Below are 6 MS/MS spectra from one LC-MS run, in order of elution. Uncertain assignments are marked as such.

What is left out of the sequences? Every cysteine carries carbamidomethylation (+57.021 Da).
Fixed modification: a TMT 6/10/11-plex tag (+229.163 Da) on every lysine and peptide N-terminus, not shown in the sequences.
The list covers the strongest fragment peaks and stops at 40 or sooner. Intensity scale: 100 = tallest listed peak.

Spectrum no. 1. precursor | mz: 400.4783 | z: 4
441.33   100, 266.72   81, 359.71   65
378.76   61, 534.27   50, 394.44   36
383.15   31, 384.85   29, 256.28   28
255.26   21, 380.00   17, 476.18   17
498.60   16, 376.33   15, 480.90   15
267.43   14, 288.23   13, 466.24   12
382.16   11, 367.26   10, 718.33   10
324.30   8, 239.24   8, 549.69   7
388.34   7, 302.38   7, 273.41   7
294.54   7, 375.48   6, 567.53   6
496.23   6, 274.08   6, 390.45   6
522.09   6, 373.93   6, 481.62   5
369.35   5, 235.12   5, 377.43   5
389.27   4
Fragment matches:
324.30,y3^2
441.33,y5^2
498.60,y6^2
567.53,y7^2
378.76,y7^3
367.26,b1
466.24,b2
302.38,b3^2
718.33,b4
359.71,b4^2
534.27,b7^2
Proposed peptide: HVHDPHDKR (prob. 85%)
Error: -0.1 ppm
Protein: DNA-directed RNA polymerase subunit (PAPYR_1390, A0ABQ8USU9)
Position in protein: 429-437
Measured neutral mass: 1597.884 Da

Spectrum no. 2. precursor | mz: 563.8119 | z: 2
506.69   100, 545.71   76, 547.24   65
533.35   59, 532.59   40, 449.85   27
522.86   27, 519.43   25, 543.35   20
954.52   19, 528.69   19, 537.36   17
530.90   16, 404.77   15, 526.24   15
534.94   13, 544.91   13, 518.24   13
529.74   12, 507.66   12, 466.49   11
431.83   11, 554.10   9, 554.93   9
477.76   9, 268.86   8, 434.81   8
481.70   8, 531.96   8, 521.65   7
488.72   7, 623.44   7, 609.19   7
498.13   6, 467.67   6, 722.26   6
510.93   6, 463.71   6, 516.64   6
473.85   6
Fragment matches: none
Proposed peptide: no peptide assigned
Measured neutral mass: 1125.609 Da

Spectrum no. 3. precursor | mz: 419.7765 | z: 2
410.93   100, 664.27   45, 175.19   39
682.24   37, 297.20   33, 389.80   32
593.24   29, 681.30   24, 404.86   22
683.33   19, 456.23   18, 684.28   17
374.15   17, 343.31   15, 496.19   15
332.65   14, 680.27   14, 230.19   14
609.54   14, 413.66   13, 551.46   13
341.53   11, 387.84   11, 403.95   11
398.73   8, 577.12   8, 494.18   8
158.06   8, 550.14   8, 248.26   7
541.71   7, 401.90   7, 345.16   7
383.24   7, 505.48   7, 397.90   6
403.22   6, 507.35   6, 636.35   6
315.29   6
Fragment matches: none
Proposed peptide: no peptide assigned
Measured neutral mass: 837.538 Da

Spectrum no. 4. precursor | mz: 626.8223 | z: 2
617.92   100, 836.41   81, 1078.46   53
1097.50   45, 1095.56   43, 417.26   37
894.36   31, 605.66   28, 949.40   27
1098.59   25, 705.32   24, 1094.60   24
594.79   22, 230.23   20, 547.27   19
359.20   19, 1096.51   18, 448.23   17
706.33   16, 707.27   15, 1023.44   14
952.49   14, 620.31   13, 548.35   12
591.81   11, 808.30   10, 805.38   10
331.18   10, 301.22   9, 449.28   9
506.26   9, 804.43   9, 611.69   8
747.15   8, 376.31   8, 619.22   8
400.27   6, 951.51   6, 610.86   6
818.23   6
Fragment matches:
417.26,y3
894.36,y7
359.20,b1
506.26,b2
620.31,b3
836.41,b5
949.40,b6
1078.46,b7
400.27,y3-NH3
818.23,b5-H2O
331.18,a1
617.92,parent-H2O^2
Proposed peptide: EFNSELER (prob. 98%)
Error: +0.2 ppm
Protein: Dynein heavy chain 1 (PAPYR_1981, A0ABQ8UXC6)
Position in protein: 217-224
Measured neutral mass: 1251.630 Da

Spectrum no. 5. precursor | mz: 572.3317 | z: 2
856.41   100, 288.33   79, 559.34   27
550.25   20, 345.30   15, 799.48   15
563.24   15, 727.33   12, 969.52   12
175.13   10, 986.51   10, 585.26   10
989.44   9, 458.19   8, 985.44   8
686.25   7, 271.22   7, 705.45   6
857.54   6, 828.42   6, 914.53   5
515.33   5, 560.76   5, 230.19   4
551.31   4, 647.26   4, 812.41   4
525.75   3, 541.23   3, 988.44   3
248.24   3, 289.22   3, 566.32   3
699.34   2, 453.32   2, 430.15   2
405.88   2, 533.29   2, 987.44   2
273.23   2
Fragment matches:
175.13,y1
288.33,y2
585.26,y5
686.25,y6
799.48,y7
345.30,b1
458.19,b2
559.34,b3
727.33,b5
856.41,b6
969.52,b7
271.22,y2-NH3
541.23,b3-H2O
430.15,a2
699.34,a5
828.42,a6
563.24,parent-H2O^2
857.54,b6 13C
Proposed peptide: DLTPAEIR (prob. 90%)
Error: -0.9 ppm
Protein: Trehalase (PAPYR_6111, A0ABQ8UFV5)
Position in protein: 132-139
Measured neutral mass: 1142.649 Da

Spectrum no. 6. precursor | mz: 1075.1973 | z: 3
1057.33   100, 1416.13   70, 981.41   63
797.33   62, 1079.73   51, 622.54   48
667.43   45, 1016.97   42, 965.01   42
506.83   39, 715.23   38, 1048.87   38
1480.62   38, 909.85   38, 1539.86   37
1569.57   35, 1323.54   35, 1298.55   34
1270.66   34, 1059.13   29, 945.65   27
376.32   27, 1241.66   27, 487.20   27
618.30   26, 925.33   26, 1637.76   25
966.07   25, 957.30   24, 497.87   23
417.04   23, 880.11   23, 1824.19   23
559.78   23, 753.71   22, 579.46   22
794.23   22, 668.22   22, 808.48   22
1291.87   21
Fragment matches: none
Proposed peptide: unassigned
Measured neutral mass: 3222.570 Da

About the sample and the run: The biological source of the sample is Paratrimastix pyriformis. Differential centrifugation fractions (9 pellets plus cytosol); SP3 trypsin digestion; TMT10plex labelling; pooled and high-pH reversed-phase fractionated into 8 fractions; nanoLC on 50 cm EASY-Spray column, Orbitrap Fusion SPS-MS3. Sample conditions: material: cells; tmt channels: differential centrifugation subcellular fractions (LOPIT). The digestion used trypsin. Spectra were recorded on Orbitrap Fusion using CID fragmentation. Low-resolution MS/MS; allow 0.5 m/z on fragment masses.